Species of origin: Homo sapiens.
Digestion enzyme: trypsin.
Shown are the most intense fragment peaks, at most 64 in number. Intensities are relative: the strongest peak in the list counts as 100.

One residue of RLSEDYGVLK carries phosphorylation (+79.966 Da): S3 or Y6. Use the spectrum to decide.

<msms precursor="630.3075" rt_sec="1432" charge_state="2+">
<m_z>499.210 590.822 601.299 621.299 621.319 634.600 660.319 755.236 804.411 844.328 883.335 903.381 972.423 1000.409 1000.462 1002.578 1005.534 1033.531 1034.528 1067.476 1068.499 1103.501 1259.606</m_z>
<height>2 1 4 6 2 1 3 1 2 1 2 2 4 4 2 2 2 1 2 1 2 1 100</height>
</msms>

Site = Y6; peptide = RLSEDY(+79.97)GVLK. Localization to Y6 is in line with b5+ at 601.299 and y7+ at 903.381; localization to S3 is not.

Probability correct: 99%
Peak labels:
m/z 601.299: b5+
m/z 621.299: precursor-H2O++
m/z 844.328: b6+
m/z 883.335: b7-H2O+
m/z 903.381: y7+
m/z 972.423: y8-H2O+
m/z 1000.409: b8+
m/z 1103.501: y9+
m/z 1259.606: precursor+